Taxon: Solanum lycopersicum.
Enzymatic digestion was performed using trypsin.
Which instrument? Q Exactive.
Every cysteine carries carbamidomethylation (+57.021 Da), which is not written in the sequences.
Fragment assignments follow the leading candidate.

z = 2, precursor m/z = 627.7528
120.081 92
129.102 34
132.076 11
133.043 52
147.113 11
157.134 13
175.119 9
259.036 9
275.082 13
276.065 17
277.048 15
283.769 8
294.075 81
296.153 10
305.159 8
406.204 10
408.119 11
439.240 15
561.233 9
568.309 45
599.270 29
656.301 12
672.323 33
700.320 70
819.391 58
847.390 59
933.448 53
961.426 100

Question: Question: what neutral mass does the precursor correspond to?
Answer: The m/z less the proton mass (1.00728), all multiplied by 2, is 1253.491 Da.

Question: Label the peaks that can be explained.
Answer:
- y2, 294.08
- y3, 408.12
- b4, 439.24
- b5, 599.27
- b6, 700.32
- b7, 847.39
- b8, 961.43
- b9 2+, 561.23
- y2-H2O, 276.07
- a6, 672.32
- a7, 819.39
- int. NC, 275.08
- imm F, 120.08
- imm C(cam), 133.04

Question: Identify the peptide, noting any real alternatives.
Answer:
  RPNACTFNCD, probability 0.99

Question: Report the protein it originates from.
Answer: Wound-induced proteinase inhibitor 2 (P05119), residues 81 to 90; the same sequence is also encoded elsewhere (other genes: 4).

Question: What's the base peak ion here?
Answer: The signal at m/z 961.426 corresponds to b8, namely the first 8 residues (RPNACTFN), charge 1+.